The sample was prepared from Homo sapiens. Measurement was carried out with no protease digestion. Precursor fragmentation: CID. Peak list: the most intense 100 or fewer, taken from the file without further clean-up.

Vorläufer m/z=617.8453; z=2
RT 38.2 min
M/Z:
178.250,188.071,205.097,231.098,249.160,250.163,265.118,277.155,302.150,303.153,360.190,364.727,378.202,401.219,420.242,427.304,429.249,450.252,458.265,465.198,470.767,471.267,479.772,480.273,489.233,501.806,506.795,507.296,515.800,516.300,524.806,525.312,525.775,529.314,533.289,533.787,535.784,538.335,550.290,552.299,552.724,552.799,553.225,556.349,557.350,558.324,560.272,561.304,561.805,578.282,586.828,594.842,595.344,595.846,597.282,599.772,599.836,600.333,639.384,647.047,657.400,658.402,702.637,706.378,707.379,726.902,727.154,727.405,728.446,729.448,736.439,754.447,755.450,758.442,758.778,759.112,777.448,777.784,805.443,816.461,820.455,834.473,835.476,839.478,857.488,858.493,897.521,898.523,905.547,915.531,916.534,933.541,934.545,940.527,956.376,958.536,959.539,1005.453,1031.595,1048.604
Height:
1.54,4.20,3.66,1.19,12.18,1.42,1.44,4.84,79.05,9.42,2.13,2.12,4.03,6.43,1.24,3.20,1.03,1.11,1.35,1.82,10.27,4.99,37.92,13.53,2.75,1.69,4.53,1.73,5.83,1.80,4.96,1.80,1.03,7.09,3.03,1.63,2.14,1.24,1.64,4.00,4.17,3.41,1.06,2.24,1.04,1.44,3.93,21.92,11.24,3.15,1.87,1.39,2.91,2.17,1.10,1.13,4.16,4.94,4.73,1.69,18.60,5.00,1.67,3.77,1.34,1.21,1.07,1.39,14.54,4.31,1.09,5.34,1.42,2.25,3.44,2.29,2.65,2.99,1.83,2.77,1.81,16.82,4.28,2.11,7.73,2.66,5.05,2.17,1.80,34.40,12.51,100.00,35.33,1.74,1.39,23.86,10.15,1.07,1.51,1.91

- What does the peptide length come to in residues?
  10 residues long.

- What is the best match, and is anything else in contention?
  1. IYTEAKKVPW (0.99)

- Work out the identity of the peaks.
  205.097 [y1], 231.098 [int. TE], 249.160 [a2], 250.163 [a2 M+1], 265.118 [int. YT], 277.155 [b2], 302.150 [y2], 303.153 [y2 M+1], 360.190 [b3-H2O], 364.727 [y6 2+], 378.202 [b3], 401.219 [y3], 420.242 [y7-H2O 2+], 427.304 [int. AKKV], 429.249 [y7 2+], 458.265 [b8-H2O 2+], 465.198 [int. YTEA], 470.767 [y8-H2O 2+], 471.267 [y8-H2O 2+ M+1], 479.772 [y8 2+], 480.273 [y8 2+ M+1], 489.233 [b4-H2O], 506.795 [b9-H2O 2+], 507.296 [b9-H2O 2+ M+1], 515.800 [b9 2+], 516.300 [b9 2+ M+1], 529.314 [y4], 550.290 [a5], 552.299 [y9-H2O 2+], 552.799 [y9-H2O 2+ M+1], 560.272 [b5-H2O], 561.304 [y9 2+], 561.805 [y9 2+ M+1], 578.282 [b5], 706.378 [b6], 707.379 [b6 M+1], 728.446 [y6], 729.448 [y6 M+1], 816.461 [b7-H2O], 834.473 [b7], 835.476 [b7 M+1], 839.478 [y7-H2O], 857.488 [y7], 858.493 [y7 M+1], 905.547 [a8], 915.531 [b8-H2O], 916.534 [b8-H2O M+1], 933.541 [b8], 934.545 [b8 M+1], 940.527 [y8-H2O], 958.536 [y8], 959.539 [y8 M+1]

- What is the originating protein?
  Histone H1.10 (H1-10, Q92522), residues 70 to 79.

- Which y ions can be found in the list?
  y1, y2, y3, y4, y6, y7, y8 and y9.